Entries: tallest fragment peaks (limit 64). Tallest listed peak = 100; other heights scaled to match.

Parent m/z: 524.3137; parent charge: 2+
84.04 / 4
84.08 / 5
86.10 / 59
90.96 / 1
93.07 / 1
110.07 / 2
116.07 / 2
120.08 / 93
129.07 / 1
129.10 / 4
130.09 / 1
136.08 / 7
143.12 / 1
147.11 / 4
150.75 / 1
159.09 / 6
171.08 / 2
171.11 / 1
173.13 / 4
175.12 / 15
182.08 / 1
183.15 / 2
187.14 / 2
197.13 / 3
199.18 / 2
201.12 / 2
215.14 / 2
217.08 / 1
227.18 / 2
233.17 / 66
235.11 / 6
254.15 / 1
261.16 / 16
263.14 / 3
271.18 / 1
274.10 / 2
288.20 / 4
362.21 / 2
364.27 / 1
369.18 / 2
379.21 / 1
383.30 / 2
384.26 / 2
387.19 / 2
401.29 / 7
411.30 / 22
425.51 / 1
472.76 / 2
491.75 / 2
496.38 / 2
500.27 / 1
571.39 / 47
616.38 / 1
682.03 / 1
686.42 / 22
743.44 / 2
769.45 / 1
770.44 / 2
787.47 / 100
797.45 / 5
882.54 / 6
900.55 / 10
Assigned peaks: {"y1": 175.12, "y2": 288.20, "y3": 401.29, "y5": 571.39, "y6": 686.42, "y7": 787.47, "y8": 900.55, "b2": 261.16, "b3": 362.21, "y2-17": 271.18, "y3-17": 384.26, "y7-18": 769.45, "y7-17": 770.44, "y8-18": 882.54, "a2": 233.17, "GL-28 internal": 143.12, "GL internal": 171.11, "LT-28 internal": 187.14, "LT-18 internal": 197.13, "LL-28 internal": 199.18, "LT internal": 215.14, "TD internal": 217.08, "LL internal": 227.18, "TDG internal": 274.10, "LTDG internal": 387.19, "imm L/I": 86.10, "imm F": 120.08}
Putative IDs:
#1 FLTDGLLIR (high)
Modifications: none
Monoisotopic mass: 1046.6124 Da
Precursor error: +0.4 ppm
Share of listed intensity explained: 81%
Backbone bonds with an ion: 7 of 8
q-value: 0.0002
Protein match: RNA helicase (SMACR_06726, A0A8S8ZT59)
Location: 118-126
Species: Sordaria macrospora
Precursor neutral mass: 1046.613 Da

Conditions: The analysed material came from Sordaria macrospora. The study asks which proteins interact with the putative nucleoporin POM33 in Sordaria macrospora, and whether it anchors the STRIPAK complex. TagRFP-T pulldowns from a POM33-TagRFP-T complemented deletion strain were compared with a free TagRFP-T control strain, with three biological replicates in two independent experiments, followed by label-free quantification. Sample conditions: material: mycelium; medium: biomalt maize medium (BMM), liquid; time: 3 days growth; extract: anti-TagRFP-T pulldown, in-gel tryptic digest. Cleavage enzyme: trypsin. Instrument | Q Exactive HF. Fragments with a clear isotope pattern were recalculated as singly charged ions.